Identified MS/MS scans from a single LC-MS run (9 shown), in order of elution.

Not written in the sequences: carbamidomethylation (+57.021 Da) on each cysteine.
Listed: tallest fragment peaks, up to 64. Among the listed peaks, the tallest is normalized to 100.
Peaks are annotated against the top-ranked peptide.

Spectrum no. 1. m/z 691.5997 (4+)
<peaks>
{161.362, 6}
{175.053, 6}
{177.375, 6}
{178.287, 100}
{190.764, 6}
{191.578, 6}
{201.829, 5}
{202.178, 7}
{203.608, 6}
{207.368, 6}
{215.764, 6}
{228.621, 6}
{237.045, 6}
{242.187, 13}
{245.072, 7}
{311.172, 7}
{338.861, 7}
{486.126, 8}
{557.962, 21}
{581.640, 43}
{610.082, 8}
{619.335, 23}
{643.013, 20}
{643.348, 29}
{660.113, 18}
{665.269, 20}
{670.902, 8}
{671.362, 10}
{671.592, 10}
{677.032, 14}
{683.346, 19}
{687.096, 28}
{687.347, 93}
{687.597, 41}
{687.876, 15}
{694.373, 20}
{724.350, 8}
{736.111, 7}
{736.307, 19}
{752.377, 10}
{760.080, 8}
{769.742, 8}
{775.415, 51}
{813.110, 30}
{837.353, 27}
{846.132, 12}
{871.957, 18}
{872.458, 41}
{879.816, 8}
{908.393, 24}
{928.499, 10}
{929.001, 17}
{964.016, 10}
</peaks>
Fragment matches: [(665.269, "y5"), (736.307, "y6"), (837.353, "y7"), (908.393, "y8"), (557.962, "b15³⁺"), (871.957, "b16²⁺"), (581.640, "b16³⁺"), (928.499, "b17²⁺"), (619.335, "b17³⁺"), (964.016, "b18²⁺"), (643.013, "b18³⁺"), (687.096, "p-H2O⁴⁺"), (687.347, "p-NH3⁴⁺"), (643.348, "b18³⁺ iso1"), (687.597, "p-NH3⁴⁺ iso1"), (929.001, "b17²⁺ iso1")]
Possible peptides: {"NVKPVHQM[Oxidation]LHSVGLDALATANDM[Oxidation]NR": "90%"}
Share of listed intensity explained: 46%
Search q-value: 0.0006
Protein: Sulfite reductase [NADPH] hemoprotein beta-component (cysI, Q8X7U2)
Protein positions: 129-153
Precursor neutral mass: 2762.370 Da

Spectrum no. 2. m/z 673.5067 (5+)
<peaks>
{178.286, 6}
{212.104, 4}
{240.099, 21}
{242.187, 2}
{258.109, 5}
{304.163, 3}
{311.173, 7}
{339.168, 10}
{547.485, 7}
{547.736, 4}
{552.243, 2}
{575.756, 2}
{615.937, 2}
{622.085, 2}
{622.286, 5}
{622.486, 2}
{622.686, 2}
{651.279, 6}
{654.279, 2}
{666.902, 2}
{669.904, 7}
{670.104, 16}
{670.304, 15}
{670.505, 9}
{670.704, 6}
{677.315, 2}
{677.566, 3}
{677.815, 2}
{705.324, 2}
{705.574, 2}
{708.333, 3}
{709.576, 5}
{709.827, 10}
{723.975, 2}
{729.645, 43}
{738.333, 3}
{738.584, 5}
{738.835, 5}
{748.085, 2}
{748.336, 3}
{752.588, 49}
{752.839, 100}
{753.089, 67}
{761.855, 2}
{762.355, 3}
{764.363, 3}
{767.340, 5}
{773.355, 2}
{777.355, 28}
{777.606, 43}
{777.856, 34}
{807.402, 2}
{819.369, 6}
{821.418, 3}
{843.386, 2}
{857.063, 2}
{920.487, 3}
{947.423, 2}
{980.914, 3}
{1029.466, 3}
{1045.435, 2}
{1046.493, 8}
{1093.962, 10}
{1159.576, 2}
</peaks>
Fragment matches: [(304.163, "y2"), (651.279, "y5"), (764.363, "y6"), (761.855, "y12²⁺"), (843.386, "y13²⁺"), (615.937, "y14³⁺"), (980.914, "y15²⁺"), (654.279, "y15³⁺"), (1045.435, "y16²⁺"), (1093.962, "y17²⁺"), (729.645, "y17³⁺"), (767.340, "y18³⁺"), (819.369, "y20³⁺"), (857.063, "y21³⁺"), (622.085, "y26⁵⁺"), (258.109, "b2"), (240.099, "b2-H2O"), (339.168, "b3-H2O"), (947.423, "b9-H2O"), (1046.493, "b10-H2O"), (1159.576, "b11-H2O"), (669.904, "p-H2O⁵⁺"), (670.104, "p-NH3⁵⁺"), (622.286, "y26⁵⁺ iso1"), (622.486, "y26⁵⁺ iso2"), (622.686, "y26⁵⁺ iso3"), (670.304, "p-NH3⁵⁺ iso1"), (670.505, "p-NH3⁵⁺ iso2"), (670.704, "p-NH3⁵⁺ iso3"), (762.355, "y12²⁺ iso1")]
Possible peptides: {"EQVGDEHIGVIPEDCYYKDQSHLSMEER": "90%"}
Share of listed intensity explained: 33%
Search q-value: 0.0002
Protein: Uridine kinase (udk, P0A8F6)
Protein positions: 34-61
Precursor neutral mass: 3362.497 Da

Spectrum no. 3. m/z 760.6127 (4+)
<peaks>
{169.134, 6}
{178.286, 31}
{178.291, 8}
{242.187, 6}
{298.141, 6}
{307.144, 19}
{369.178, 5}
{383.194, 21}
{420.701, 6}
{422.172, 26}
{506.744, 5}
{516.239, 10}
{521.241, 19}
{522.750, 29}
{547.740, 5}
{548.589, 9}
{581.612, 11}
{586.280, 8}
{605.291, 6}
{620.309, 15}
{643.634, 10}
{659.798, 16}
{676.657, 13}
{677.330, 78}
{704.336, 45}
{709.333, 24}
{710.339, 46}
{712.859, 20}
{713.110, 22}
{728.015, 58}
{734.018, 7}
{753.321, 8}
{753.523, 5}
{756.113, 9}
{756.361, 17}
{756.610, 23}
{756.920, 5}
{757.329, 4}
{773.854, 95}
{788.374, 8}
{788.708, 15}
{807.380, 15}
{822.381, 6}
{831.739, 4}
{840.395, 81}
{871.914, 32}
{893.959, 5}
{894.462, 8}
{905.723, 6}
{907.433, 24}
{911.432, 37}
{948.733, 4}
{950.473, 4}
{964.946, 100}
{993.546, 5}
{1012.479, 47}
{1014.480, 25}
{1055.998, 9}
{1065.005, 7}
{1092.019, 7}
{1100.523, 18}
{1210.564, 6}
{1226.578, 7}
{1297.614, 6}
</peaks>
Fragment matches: [(307.144, "y2"), (422.172, "y3"), (521.241, "y4"), (620.309, "y5"), (677.330, "y6"), (840.395, "y7"), (420.701, "y7²⁺"), (911.432, "y8"), (1012.479, "y9"), (506.744, "y9²⁺"), (1226.578, "y11"), (1297.614, "y12"), (586.280, "b10²⁺"), (659.798, "b11²⁺"), (709.333, "b12²⁺"), (773.854, "b13²⁺"), (516.239, "b13³⁺"), (822.381, "b14²⁺"), (548.589, "b14³⁺"), (871.914, "b15²⁺"), (581.612, "b15³⁺"), (907.433, "b16²⁺"), (605.291, "b16³⁺"), (964.946, "b17²⁺"), (643.634, "b17³⁺"), (1014.480, "b18²⁺"), (676.657, "b18³⁺"), (1065.005, "b19²⁺"), (710.339, "b19³⁺"), (1100.523, "b20²⁺"), (734.018, "b20³⁺"), (788.374, "b21³⁺"), (1210.564, "b22²⁺"), (807.380, "b22³⁺"), (1055.998, "b19-H2O²⁺"), (1092.019, "b20-NH3²⁺"), (756.113, "p-H2O⁴⁺"), (756.361, "p-NH3⁴⁺"), (383.194, "PVAD internal"), (756.610, "p-NH3⁴⁺ iso1"), (788.708, "b21³⁺ iso1")]
Possible peptides: {"RFDETGHSQIM[Oxidation]VEPVADVTAYGVVDCK": "99%"}
Share of listed intensity explained: 76%
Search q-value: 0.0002
Protein: UTP--glucose-1-phosphate uridylyltransferase (galU, P0AEP5)
Protein positions: 158-184
Precursor neutral mass: 3038.422 Da

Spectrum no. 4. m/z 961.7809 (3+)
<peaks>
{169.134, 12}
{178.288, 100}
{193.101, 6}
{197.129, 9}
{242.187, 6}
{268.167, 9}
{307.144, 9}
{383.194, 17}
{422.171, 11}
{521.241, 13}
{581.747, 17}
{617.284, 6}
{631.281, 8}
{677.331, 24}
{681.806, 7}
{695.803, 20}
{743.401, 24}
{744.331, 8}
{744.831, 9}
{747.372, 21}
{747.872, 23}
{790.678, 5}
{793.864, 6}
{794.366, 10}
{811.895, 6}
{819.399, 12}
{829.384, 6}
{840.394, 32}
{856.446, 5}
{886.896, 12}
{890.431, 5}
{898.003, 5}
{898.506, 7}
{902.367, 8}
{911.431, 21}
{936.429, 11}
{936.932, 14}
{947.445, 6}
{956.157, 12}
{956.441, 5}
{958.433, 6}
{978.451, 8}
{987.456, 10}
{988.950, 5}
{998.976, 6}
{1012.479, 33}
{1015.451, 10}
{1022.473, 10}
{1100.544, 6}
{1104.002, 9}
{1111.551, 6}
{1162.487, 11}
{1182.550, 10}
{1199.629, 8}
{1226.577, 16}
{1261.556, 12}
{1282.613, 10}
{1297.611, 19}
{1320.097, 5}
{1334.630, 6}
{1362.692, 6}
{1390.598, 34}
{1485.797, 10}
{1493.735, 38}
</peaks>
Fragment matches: [(307.144, "y2"), (422.171, "y3"), (521.241, "y4"), (677.331, "y6"), (840.394, "y7"), (911.431, "y8"), (1012.479, "y9"), (1111.551, "y10"), (1226.577, "y11"), (1297.611, "y12"), (1493.735, "y14"), (747.372, "y14²⁺"), (811.895, "y15²⁺"), (902.367, "b8"), (1015.451, "b9"), (1162.487, "b10"), (581.747, "b10²⁺"), (1261.556, "b11"), (631.281, "b11²⁺"), (1390.598, "b12"), (695.803, "b12²⁺"), (744.331, "b13²⁺"), (793.864, "b14²⁺"), (829.384, "b15²⁺"), (886.896, "b16²⁺"), (936.429, "b17²⁺"), (1022.473, "b19²⁺"), (1104.002, "b20²⁺"), (987.456, "a9"), (169.134, "PV-CO internal"), (197.129, "PV internal"), (268.167, "PVA internal"), (383.194, "PVAD internal"), (744.831, "b13²⁺ iso1"), (747.872, "y14²⁺ iso1"), (794.366, "b14²⁺ iso1"), (936.932, "b17²⁺ iso1")]
Possible peptides: {"FDETGHSQIM[Oxidation]VEPVADVTAYGVVDCK": "99%"}
Share of listed intensity explained: 65%
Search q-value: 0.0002
Protein: UTP--glucose-1-phosphate uridylyltransferase (galU, P0AEP5)
Protein positions: 159-184
Precursor neutral mass: 2882.321 Da

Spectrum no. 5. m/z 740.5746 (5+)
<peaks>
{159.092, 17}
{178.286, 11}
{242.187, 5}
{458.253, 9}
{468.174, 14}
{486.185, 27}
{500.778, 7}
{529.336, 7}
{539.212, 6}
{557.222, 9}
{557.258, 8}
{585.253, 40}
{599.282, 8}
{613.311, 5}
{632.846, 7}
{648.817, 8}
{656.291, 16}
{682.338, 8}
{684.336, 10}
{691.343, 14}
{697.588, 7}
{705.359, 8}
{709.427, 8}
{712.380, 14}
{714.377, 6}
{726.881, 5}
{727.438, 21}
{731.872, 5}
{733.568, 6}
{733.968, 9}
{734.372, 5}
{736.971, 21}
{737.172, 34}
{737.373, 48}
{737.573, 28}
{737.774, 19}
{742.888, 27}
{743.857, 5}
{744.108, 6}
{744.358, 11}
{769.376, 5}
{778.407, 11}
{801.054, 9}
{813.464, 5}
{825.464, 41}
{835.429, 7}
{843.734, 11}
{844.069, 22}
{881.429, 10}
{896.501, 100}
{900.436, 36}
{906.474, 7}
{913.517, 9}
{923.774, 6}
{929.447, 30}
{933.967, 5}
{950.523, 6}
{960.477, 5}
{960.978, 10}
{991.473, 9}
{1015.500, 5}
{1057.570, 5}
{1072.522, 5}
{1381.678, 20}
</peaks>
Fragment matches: [(458.253, "y3"), (813.464, "y6"), (950.523, "y7"), (632.846, "y10²⁺"), (714.377, "y11²⁺"), (742.888, "y12²⁺"), (778.407, "y13²⁺"), (835.429, "y14²⁺"), (960.477, "y16²⁺"), (843.734, "y21³⁺"), (881.429, "y22³⁺"), (900.436, "y23³⁺"), (929.447, "y24³⁺"), (991.473, "y25³⁺"), (242.187, "b2"), (529.336, "b5"), (727.438, "b7"), (913.517, "b8"), (500.778, "b9²⁺"), (1057.570, "b10"), (933.967, "b17²⁺"), (1015.500, "b18²⁺"), (1072.522, "b19²⁺"), (734.372, "y12-NH3²⁺"), (709.427, "b7-H2O"), (736.971, "p-H2O⁵⁺"), (737.172, "p-NH3⁵⁺"), (159.092, "immonium W"), (737.373, "p-NH3⁵⁺ iso1"), (737.573, "p-NH3⁵⁺ iso2"), (737.774, "p-NH3⁵⁺ iso3"), (844.069, "y21³⁺ iso1"), (960.978, "y16²⁺ iso1")]
Possible peptides: {"KIISSPTWSGLEDEHVSYNAGYTNVHELIPWR": "99%"}
Share of listed intensity explained: 51%
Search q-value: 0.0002
Protein: Respiratory nitrate reductase 1 alpha chain (narG, P09152)
Protein positions: 1006-1037
Precursor neutral mass: 3697.837 Da

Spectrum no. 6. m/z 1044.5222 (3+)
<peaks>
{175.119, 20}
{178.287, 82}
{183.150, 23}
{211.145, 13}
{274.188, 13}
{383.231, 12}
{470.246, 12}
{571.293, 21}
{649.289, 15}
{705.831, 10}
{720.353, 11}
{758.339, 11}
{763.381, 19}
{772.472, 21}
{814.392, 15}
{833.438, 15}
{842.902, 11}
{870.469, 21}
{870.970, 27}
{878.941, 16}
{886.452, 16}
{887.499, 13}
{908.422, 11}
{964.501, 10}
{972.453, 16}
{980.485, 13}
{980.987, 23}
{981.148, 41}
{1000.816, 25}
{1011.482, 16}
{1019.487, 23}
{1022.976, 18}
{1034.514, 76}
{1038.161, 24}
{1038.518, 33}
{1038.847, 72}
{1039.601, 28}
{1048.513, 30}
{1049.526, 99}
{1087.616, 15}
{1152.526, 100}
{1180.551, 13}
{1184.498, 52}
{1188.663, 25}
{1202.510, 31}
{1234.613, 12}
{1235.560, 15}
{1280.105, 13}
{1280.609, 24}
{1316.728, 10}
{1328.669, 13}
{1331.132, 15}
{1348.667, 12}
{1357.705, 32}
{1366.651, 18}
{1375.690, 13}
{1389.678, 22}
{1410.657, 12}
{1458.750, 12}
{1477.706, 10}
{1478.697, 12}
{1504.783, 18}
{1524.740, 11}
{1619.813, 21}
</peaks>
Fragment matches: [(175.119, "y1"), (772.472, "y7"), (887.499, "y8"), (1087.616, "y10"), (1188.663, "y11"), (1316.728, "y12"), (1504.783, "y14"), (1619.813, "y15"), (878.941, "y16²⁺"), (1049.526, "y19²⁺"), (1328.669, "y24²⁺"), (720.353, "b6"), (833.438, "b7"), (1034.514, "b9"), (1375.690, "b12"), (814.392, "b14²⁺"), (842.902, "b15²⁺"), (908.422, "b16²⁺"), (972.453, "b17²⁺"), (1022.976, "b18²⁺"), (1180.551, "b21²⁺"), (870.469, "y8-NH3"), (1038.518, "p-H2O³⁺"), (1038.847, "p-NH3³⁺")]
Possible peptides: {"GRFDMIISNPPFHDGMQTSLDAAQTLIR": "99%"}
Share of listed intensity explained: 40%
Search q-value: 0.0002
Protein: Ribosomal RNA small subunit methyltransferase C (rsmC, Q8X510)
Protein positions: 260-287
Precursor neutral mass: 3130.545 Da

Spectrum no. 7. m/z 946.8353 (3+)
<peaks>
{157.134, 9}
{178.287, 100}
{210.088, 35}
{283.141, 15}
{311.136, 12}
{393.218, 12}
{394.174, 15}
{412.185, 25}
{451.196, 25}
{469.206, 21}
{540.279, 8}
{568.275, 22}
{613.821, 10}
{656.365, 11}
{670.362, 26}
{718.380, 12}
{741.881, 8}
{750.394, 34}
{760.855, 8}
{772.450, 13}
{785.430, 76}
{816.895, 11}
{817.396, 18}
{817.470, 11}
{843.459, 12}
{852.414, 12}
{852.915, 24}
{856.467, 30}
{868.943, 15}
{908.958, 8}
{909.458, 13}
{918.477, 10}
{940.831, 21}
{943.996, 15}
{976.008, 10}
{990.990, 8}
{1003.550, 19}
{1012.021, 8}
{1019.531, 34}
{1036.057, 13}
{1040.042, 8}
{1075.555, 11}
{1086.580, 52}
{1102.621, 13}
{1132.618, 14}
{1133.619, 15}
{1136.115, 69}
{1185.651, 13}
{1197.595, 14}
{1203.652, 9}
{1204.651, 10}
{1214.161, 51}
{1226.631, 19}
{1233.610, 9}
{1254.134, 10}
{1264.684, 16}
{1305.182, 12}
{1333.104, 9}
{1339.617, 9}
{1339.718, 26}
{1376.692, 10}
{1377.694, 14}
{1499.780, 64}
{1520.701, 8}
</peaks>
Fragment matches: [(817.470, "y7"), (1003.550, "y8"), (1102.621, "y9"), (1499.780, "y13"), (750.394, "y13²⁺"), (943.996, "y16²⁺"), (1036.057, "y18²⁺"), (1086.580, "y19²⁺"), (1136.115, "y20²⁺"), (1185.651, "y21²⁺"), (1214.161, "y22²⁺"), (1264.684, "y23²⁺"), (311.136, "b4"), (412.185, "b5"), (469.206, "b6"), (568.275, "b7"), (1226.631, "b13"), (613.821, "b13²⁺"), (1339.718, "b14"), (670.362, "b14²⁺"), (868.943, "b18²⁺"), (918.477, "b19²⁺"), (1233.610, "b24²⁺"), (741.881, "y13-NH3²⁺"), (394.174, "b5-H2O"), (451.196, "b6-H2O"), (283.141, "a4"), (540.279, "a7"), (940.831, "p-H2O³⁺")]
Possible peptides: {"[Gln->pyro-Glu]-QAGATGVVTALHHIPNGEVWSVEEILK": "99%"}
Share of listed intensity explained: 52%
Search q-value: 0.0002
Protein: Mannonate dehydratase (uxuA, Q8XEG9)
Protein positions: 21-47
Precursor neutral mass: 2837.484 Da

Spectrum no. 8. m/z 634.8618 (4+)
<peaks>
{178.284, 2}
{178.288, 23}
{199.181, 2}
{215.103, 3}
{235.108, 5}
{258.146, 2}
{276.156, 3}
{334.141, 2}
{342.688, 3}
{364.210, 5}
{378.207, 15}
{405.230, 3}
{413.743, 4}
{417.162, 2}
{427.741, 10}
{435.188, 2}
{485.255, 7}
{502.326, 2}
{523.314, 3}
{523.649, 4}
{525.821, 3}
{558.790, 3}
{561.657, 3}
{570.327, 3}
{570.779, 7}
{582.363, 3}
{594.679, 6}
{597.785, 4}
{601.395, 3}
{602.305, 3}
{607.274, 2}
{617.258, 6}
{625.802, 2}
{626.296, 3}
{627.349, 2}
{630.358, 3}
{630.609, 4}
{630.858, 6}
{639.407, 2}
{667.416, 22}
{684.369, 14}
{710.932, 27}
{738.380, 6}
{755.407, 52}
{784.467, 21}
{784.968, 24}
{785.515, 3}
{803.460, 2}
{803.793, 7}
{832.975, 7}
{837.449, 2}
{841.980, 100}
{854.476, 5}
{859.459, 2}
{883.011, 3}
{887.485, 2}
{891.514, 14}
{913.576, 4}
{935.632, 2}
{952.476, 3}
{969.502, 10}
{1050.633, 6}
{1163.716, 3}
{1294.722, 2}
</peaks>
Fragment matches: [(276.156, "y2"), (502.326, "y4"), (601.395, "y5"), (785.515, "y7"), (913.576, "y8"), (1050.633, "y9"), (525.821, "y9²⁺"), (1163.716, "y10"), (582.363, "y10²⁺"), (667.416, "y12²⁺"), (710.932, "y13²⁺"), (784.467, "y14²⁺"), (523.314, "y14³⁺"), (841.980, "y15²⁺"), (561.657, "y15³⁺"), (891.514, "y16²⁺"), (594.679, "y16³⁺"), (803.460, "y22³⁺"), (570.327, "b6"), (684.369, "b7"), (342.688, "b7²⁺"), (755.407, "b8"), (378.207, "b8²⁺"), (854.476, "b9"), (427.741, "b9²⁺"), (969.502, "b10"), (485.255, "b10²⁺"), (558.790, "b11²⁺"), (602.305, "b12²⁺"), (258.146, "y2-H2O"), (832.975, "y15-H2O²⁺"), (738.380, "b8-NH3"), (837.449, "b9-NH3"), (952.476, "b10-NH3"), (630.358, "p-H2O⁴⁺"), (630.609, "p-NH3⁴⁺"), (215.103, "VD internal"), (235.108, "FS internal"), (523.649, "y14³⁺ iso1"), (630.858, "p-NH3⁴⁺ iso1"), (784.968, "y14²⁺ iso1")]
Possible peptides: {"GALKAENAVDFSGLIHQAIVILEK": "99%"}
Share of listed intensity explained: 82%
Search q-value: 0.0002
Protein: DNA helicase IV (helD, P15038)
Protein positions: 401-424
Precursor neutral mass: 2535.418 Da

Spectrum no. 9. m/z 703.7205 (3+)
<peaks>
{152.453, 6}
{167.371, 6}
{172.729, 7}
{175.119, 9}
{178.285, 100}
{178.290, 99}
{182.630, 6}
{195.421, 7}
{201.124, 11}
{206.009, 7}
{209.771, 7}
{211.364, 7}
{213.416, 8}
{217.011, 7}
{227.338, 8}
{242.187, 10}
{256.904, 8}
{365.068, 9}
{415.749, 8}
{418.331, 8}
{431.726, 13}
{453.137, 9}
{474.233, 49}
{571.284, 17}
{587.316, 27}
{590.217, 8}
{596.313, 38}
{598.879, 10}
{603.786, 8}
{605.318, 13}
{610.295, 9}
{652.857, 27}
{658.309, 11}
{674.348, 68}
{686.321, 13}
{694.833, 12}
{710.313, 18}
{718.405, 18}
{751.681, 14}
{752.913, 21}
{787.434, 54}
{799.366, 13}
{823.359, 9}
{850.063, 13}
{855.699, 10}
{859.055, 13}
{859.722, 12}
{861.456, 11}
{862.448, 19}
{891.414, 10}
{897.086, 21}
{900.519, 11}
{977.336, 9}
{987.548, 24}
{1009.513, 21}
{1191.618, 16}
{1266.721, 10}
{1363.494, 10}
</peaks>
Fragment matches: [(175.119, "y1"), (474.233, "y4"), (587.316, "y5"), (674.348, "y6"), (787.434, "y7"), (900.519, "y8"), (987.548, "y9"), (862.448, "b8"), (431.726, "b8²⁺"), (1009.513, "b9"), (605.318, "b11²⁺"), (718.405, "b13²⁺"), (1191.618, "b11-H2O"), (596.313, "b11-H2O²⁺"), (652.857, "b12-H2O²⁺"), (752.913, "b14-H2O²⁺"), (201.124, "IS internal")]
Possible peptides: {"QSHPVLEAFISLLSLPDSR": "99%"}
Share of listed intensity explained: 43%
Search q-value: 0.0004
Protein: RecBCD enzyme subunit RecC (recC, P07648)
Protein positions: 446-464
Precursor neutral mass: 2108.140 Da

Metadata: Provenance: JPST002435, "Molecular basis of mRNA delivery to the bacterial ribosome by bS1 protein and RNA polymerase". Species: Escherichia coli. Experimental condition: fraction: peptide SEC fraction 7. The proteins had been digested by trypsin. The instrument in this experiment was Orbitrap Fusion Lumos; ions were fragmented by HCD.